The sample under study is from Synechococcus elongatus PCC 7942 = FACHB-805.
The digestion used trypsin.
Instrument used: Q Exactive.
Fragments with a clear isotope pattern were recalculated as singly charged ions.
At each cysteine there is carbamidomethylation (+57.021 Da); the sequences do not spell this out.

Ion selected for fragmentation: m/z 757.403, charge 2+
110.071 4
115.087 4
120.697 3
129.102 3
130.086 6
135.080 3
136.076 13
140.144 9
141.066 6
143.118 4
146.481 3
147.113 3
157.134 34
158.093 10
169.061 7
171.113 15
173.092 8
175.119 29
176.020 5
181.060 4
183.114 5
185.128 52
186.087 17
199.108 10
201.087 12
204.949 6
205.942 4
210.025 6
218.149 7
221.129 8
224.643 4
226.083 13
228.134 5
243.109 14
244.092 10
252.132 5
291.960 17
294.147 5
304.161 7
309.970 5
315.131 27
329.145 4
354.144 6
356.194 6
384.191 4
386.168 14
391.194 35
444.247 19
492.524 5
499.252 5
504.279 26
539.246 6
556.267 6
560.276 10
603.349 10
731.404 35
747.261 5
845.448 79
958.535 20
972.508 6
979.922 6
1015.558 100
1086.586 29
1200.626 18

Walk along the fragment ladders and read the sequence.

The uncharged mass of the precursor at m/z 757.403 (2+) is 1512.791 Da.

y series, read from the C-terminus, beginning at water plus a proton (19.018):
y1 175.119: +156.101 = R
y2 304.161: +129.042 = E
y3 391.194: +87.033 = S
y4 504.279: +113.085 = L/I
y5 603.349: +99.070 = V
y(n) 731.404: +128.055 = a gap that fits Q, or A + G (order open)
y(n) 845.448: +114.044 = N
y(n) 958.535: +113.087 = L/I
y(n) 1015.558: +57.023 = G
y(n) 1086.586: +71.028 = A
y(n) 1200.626: +114.040 = N
Last y -> MH+ (whole peptide): 313.17 = a gap of unknown composition

In the b series, reading runs from the N-terminus and begins at a proton (1.007):
b2 185.128: +184.121 = a gap that fits A + L/I (order open)
b(n) 499.252: +314.124 = a gap that fits Q + W (order open)
b(n) 556.267: +57.015 = G

The complement of y 1200.626 lies 129.05 from b 185.128: E

Sequence with mass gaps: <gap 184.121>ENAGLN<gap 128.055>VLSER. L = Leu or Ile.

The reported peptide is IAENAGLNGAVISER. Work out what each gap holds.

The gap of 184.121 is IA, calculated 184.121.
The gap of 128.055 is GA, calculated 128.059.
Peptide mass: 1512.790 Da (calculated).

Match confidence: very high
Interpreted peaks:
143.118,GL-28 internal
157.134,a2
158.093,y1-17
171.113,GL internal
173.092,AE-28 internal
175.119,y1
185.128,b2
186.087,NA internal
201.087,AE internal
226.083,EN-18 internal
228.134,LN internal
243.109,NAG internal
244.092,EN internal
304.161,y2
315.131,AEN internal
356.194,NAGL internal
386.168,AENA internal
391.194,y3
499.252,b5
504.279,y4
539.246,b6-17
556.267,b6
603.349,y5
731.404,y7
845.448,y8
958.535,y9
1015.558,y10
1086.586,y11
1200.626,y12